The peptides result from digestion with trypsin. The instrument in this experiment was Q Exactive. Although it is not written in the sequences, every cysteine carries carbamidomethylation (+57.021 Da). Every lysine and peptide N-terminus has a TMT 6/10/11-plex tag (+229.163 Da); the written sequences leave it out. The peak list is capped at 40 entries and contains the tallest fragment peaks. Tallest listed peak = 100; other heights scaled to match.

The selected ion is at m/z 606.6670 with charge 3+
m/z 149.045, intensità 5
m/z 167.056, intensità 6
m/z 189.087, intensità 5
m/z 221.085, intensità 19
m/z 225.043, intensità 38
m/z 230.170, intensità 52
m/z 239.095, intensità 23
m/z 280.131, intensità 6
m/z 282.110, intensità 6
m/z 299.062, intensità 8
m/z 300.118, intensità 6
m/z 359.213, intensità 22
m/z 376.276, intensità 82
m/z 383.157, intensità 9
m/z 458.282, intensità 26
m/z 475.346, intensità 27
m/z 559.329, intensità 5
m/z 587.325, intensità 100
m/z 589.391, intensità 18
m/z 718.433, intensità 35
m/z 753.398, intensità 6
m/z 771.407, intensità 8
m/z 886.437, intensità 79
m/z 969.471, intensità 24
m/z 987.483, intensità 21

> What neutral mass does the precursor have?
1816.979 Da, i.e. (m/z − 1.00728) × 3.

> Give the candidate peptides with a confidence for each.
EVEPSDTIENVK
Match probability: 99%
Alternatives: n/a

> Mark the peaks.
cleaved tag (230.170); int PSD-H2O (282.110); int PSD (300.118); b1 (359.213); y1 (376.276); b2 (458.282); y2 (475.346); a3 (559.329); b3 (587.325); y3 (589.391); y4 (718.433); b5-H2O (753.398); b5 (771.407); b6 (886.437); b7-H2O (969.471); b7 (987.483)

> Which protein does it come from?
Polyubiquitin-C (si:ch211-202a12.4, A0AC58JLK5), residues 16 to 27; it is shared, with other genes numbering 4.

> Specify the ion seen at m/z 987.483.
m/z 987.483: b7, the first 7 residues (EVEPSDT), charge 1+.

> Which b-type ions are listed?
b1, b2, b3, b5, b6 and b7.